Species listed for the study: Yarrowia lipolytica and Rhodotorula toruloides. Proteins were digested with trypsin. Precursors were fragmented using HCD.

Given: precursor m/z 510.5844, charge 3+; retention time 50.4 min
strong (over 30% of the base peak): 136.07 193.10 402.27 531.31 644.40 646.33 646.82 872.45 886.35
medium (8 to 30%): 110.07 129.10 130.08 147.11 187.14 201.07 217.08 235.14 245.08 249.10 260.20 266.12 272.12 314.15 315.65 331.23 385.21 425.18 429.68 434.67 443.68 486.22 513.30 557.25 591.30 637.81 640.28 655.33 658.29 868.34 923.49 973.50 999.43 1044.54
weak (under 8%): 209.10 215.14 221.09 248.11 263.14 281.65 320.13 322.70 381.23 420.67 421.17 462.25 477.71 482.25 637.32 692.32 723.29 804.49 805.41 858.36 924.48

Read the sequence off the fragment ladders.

Precursor neutral mass is 1528.731 Da (m/z 510.5844, charge state 3+).

y series, C-terminal residue first, counted from water plus a proton (19.018):
y1 147.11: +128.09 = K
y2 260.20: +113.09 = L/I
y3 331.23: +71.03 = A
y4 402.27: +71.04 = A
y5 531.31: +129.04 = E
y6 644.40: +113.09 = L/I
y7 872.45: +228.05 = C(+125.05)
y8 973.50: +101.05 = T
y9 1044.54: +71.04 = A
From: last y ion; to: whole peptide (MH+); difference: 485.20 = an unresolved gap

b series, read from the N-terminus, starting from a proton (1.007):
b2 221.09: +220.08 = possibly G + Y (order not shown)
b 557.25: +336.16 = an unresolved gap
b 658.29: +101.04 = T
b 886.35: +228.06 = C(+125.05)
b 999.43: +113.08 = L/I

Joining the ladders at b 221.09 and y 1044.54: 265.12 = possibly H + Q (order not shown)

So far the sequence reads <220.08><265.12>ATC[Nethylmaleimide]LEAALK, with masses in place of the unread parts. L is written for L/I.

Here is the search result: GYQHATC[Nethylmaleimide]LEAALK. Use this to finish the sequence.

GY accounts for the 220.08 gap (calc. 220.085).
QH accounts for the 265.12 gap (calc. 265.117).
The peptide's calculated mass is 1528.734 Da.

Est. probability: 0.99
Explained peaks: 110.07 = Imm-H, 129.10 = y1-H2O, 130.08 = y1-NH3, 136.07 = Imm-Y, 147.11 = y1, 193.10 = a2, 209.10 = int HA, 221.09 = b2, 260.20 = y2, 266.12 = int QH, 272.12 = int EAA, 322.70 = y6++, 331.23 = y3, 385.21 = int LEAA, 402.27 = y4, 434.67 = b7-H2O++, 443.68 = b7++, 513.30 = y5-H2O, 531.31 = y5, 557.25 = b5, 591.30 = y10++, 640.28 = b6-H2O, 644.40 = y6, 646.33 = y11-H2O++, 646.82 = y11-NH3++, 655.33 = y11++, 658.29 = b6, 692.32 = b12++, 868.34 = b7-H2O, 872.45 = y7, 886.35 = b7, 973.50 = y8, 999.43 = b8, 1044.54 = y9